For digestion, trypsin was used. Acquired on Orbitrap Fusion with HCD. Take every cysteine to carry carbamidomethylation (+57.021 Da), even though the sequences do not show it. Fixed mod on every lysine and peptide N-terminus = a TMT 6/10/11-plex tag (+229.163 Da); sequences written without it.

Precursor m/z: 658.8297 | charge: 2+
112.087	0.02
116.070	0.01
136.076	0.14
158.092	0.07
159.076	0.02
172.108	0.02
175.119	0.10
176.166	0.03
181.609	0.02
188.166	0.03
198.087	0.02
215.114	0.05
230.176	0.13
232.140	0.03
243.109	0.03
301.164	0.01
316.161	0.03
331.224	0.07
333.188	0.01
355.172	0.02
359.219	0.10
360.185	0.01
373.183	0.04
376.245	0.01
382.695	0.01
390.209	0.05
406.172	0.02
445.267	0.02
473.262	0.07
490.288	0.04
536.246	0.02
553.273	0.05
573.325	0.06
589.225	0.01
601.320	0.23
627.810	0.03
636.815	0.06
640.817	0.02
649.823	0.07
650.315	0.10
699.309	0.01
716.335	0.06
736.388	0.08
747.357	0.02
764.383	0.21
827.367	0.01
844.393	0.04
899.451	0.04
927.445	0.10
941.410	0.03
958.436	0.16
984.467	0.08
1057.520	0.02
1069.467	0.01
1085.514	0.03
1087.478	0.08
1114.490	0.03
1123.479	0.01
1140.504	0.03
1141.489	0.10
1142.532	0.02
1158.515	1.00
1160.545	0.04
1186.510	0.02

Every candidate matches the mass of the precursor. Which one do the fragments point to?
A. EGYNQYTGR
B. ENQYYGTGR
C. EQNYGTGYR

ENQYYGTGR, choice B. Number of matched b and y ions: 8 for A, 15 for B and 8 for C.

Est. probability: 99%
Peak annotations: 112.087 (Imm-R-NH3), 136.076 (Imm-Y), 158.092 (y1-NH3), 159.076 (internal GT), 175.119 (y1), 215.114 (y2-NH3), 232.140 (y2), 243.109 (internal NQ), 316.161 (y3-NH3), 333.188 (y3), 373.183 (y4-NH3), 390.209 (y4), 406.172 (internal NQY), 473.262 (b2), 536.246 (y5-NH3), 553.273 (y5), 573.325 (a3), 601.320 (b3), 649.823 (parent-H2O²⁺), 650.315 (parent-NH3²⁺), 699.309 (y6-NH3), 716.335 (y6), 747.357 (b4-NH3), 764.383 (b4), 827.367 (y7-NH3), 844.393 (y7), 899.451 (a5), 927.445 (b5), 941.410 (y8-NH3), 958.436 (y8), 984.467 (b6), 1057.520 (a7), 1085.514 (b7), 1142.532 (b8)